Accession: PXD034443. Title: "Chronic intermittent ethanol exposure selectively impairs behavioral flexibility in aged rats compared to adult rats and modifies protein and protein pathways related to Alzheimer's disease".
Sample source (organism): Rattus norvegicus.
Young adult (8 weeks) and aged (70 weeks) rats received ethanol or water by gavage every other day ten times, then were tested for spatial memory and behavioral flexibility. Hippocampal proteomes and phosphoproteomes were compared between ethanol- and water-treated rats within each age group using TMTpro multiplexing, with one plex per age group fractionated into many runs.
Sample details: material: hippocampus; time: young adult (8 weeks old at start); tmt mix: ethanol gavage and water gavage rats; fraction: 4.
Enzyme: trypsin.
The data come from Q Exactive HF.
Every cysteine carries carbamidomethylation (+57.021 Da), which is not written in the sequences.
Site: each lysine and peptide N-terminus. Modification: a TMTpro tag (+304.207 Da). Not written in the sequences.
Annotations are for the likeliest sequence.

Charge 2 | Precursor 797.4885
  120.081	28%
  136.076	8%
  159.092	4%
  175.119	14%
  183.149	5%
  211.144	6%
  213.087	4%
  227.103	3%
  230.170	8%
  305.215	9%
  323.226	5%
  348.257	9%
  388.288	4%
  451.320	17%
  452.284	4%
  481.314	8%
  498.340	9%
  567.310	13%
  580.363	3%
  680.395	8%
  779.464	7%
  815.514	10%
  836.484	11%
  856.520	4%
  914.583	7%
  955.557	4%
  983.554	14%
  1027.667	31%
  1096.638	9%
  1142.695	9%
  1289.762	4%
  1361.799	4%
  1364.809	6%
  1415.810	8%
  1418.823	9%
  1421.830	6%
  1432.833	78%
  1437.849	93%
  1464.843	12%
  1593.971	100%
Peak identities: 120.08 imm. F | 175.12 y1 | 305.22 whole tag | 452.28 b1 | 481.31 y4-NH3 | 498.34 y4 | 567.31 b2 | 680.40 b3 | 779.46 b4 | 815.51 y7 | 836.48 b5 | 914.58 y8 | 955.56 a6 | 983.55 b6 | 1027.67 y9 | 1096.64 b7 | 1142.70 y10 | 1593.97 precursor
Shortlist: {"FDLVGFIPLLR": "confident, 99%"}
Modifications: only the fixed ones | Molecular formula: C72[13C]7H125N15[15N]2O17 | Theoretical neutral mass: 1592.9615 Da | Precursor error: +0.6 ppm | Cleavages seen: 8 of 10 | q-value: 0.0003 | Source protein: Protein VAC14 homolog (Vac14, Q80W92) | Residues: 171-181 | Organism: Rattus norvegicus | Precursor neutral mass: 1592.962 Da | Residues the ladder does not order: P8-L10